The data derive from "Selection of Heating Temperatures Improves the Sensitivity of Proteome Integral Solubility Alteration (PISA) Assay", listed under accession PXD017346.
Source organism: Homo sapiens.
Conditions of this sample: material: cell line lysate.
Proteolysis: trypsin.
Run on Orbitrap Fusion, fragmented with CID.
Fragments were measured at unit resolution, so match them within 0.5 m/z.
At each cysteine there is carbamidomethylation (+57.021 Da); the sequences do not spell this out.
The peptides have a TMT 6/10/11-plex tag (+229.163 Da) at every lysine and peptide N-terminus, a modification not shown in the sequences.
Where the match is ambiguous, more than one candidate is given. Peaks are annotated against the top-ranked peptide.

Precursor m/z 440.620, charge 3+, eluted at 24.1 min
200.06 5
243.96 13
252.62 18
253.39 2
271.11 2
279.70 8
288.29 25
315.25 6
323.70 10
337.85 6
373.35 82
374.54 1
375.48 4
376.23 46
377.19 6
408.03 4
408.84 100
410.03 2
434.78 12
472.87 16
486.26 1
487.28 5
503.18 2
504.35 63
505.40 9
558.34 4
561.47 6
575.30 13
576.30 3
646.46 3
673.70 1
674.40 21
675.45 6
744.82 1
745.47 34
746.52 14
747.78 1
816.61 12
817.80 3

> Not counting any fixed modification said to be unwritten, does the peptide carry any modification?
None to report.

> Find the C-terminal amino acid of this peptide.
Lysine, symbol K.

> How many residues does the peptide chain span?
8 amino acid residues.

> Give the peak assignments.
252.62	y2++
288.29	y3++
323.70	y4++
337.85	b4++
373.35	b5++
376.23	y1
377.19	y1 isotope
408.84	b6++
434.78	precursor-H2O+++
472.87	b7++
487.28	y2-NH3
504.35	y2
505.40	y2 isotope
558.34	y3-NH3
561.47	b3
575.30	y3
576.30	y3 isotope
646.46	y4
674.40	b4
675.45	b4 isotope
745.47	b5
746.52	b5 isotope
816.61	b6
817.80	b6 isotope

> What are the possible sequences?
AIFLAAQK, secure

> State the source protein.
Large ribosomal subunit protein uL11m (MRPL11, Q9Y3B7), residues 172 to 179.

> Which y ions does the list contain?
y1, y2, y3 and y4.

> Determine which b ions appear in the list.
b3, b4, b5, b6 and b7.

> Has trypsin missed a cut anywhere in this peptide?
Missed sites: 0.